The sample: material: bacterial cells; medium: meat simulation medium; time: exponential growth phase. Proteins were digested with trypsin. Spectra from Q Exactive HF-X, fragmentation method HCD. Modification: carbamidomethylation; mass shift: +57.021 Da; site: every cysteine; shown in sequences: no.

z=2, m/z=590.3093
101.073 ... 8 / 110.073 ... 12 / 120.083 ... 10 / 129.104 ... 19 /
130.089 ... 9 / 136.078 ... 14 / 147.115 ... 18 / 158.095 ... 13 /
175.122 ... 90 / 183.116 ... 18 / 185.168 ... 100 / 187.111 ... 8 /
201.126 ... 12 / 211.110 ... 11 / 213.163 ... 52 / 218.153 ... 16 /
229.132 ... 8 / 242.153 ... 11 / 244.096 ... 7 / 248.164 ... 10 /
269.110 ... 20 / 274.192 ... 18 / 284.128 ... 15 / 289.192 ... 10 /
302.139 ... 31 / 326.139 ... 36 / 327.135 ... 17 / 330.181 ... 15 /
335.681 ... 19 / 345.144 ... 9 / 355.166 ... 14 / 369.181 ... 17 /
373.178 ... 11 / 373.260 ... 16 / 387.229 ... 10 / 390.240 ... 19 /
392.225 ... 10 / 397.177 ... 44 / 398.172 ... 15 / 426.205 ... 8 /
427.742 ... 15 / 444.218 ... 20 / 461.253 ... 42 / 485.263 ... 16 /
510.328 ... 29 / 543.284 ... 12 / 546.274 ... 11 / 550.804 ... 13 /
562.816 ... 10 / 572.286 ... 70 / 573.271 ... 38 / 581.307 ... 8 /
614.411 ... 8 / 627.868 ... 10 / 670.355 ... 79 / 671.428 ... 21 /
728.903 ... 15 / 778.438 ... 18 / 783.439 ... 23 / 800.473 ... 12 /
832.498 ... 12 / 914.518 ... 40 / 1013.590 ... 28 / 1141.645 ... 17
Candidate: [-17.0265]-QVDAICHVVR, 99%
Mods: cyclisation to pyroglutamate on the N-terminus | Molecular formula: C50H82N16O15S | Calculated mass: 1178.5866 Da | Observed mass: 1178.604 Da
Fragment ions: 175.122 = y1 +R, 274.192 = y2 +V, 373.260 = y3 +V, 510.328 = y4 +H, 670.355 = y5 +C, 335.681 = y5 2+, 783.439 = y6 +I, 392.225 = y6 2+, 427.742 = y7 2+ +A, 485.263 = y8 2+ +D, 211.110 = b2 +[-17.0265]-QV, 326.139 = b3 +D, 397.177 = b4 +A, 158.095 = y1-NH3, 183.116 = a2, 369.181 = a4, 581.307 = parent-H2O 2+, 101.073 = imm. Q, 110.073 = imm. H